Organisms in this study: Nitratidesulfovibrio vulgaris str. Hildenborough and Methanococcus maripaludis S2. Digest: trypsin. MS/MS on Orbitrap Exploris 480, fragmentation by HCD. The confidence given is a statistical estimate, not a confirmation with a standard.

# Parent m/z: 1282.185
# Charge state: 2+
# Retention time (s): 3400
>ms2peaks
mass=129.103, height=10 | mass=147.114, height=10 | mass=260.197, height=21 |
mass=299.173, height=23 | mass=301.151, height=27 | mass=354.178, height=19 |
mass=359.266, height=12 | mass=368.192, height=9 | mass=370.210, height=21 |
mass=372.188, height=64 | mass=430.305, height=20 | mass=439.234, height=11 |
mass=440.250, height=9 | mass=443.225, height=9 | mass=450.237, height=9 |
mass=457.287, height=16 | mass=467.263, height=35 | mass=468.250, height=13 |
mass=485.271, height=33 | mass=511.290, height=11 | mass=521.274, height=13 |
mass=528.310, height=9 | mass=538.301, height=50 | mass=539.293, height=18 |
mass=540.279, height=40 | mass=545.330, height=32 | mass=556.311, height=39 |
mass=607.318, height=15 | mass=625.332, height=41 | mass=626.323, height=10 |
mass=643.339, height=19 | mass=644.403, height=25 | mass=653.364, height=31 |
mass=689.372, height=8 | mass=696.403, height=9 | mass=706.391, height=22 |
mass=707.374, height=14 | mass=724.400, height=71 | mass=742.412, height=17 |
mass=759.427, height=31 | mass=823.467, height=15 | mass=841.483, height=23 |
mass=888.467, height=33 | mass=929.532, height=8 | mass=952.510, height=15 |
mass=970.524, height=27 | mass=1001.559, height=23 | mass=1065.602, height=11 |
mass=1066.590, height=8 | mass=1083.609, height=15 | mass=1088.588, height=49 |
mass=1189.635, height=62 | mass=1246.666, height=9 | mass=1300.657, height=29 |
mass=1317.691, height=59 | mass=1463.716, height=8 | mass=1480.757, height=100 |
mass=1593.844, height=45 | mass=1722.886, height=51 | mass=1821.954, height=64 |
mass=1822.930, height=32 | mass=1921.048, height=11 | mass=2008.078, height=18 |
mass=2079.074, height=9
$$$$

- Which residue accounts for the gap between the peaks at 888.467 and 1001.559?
  The distance between the peaks is 113.092, which fits the residue mass of leucine or isoleucine (L/I), 113.084.

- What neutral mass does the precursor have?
  The calculation (m/z − 1.00728) × 2 returns 2562.355 Da.

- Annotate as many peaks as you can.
  m/z 147.114: y1
m/z 260.197: y2
m/z 359.266: y3
m/z 430.305: y4
m/z 545.330: y5
m/z 644.403: y6
m/z 759.427: y7
m/z 888.467: y8
m/z 1001.559: y9
m/z 1088.588: y10
m/z 1189.635: y11
m/z 1317.691: y12
m/z 1480.757: y13
m/z 1593.844: y14
m/z 1722.886: y15
m/z 1821.954: y16
m/z 2008.078: y18
m/z 2079.074: y19
m/z 301.151: b3
m/z 372.188: b4
m/z 485.271: b5
m/z 556.311: b6
m/z 643.339: b7
m/z 742.412: b8
m/z 841.483: b9
m/z 970.524: b10
m/z 1083.609: b11
m/z 1246.666: b12
m/z 129.103: y1-H2O
m/z 528.310: y5-NH3
m/z 1300.657: y12-NH3
m/z 1463.716: y13-NH3
m/z 354.178: b4-H2O
m/z 467.263: b5-H2O
m/z 468.250: b5-NH3
m/z 538.301: b6-H2O
m/z 625.332: b7-H2O
m/z 626.323: b7-NH3
m/z 724.400: b8-H2O
m/z 823.467: b9-H2O
m/z 952.510: b10-H2O
m/z 1065.602: b11-H2O
m/z 1066.590: b11-NH3
m/z 299.173: int. NAL
m/z 370.210: int. NALA

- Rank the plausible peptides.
  SVNALASVVELYQTSLEDVDAVLK
Confidence: very strong, 99%
Alternative assignments: none

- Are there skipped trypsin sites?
  None.

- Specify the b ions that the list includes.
  b3, b4, b5, b6, b7, b8, b9, b10, b11 and b12.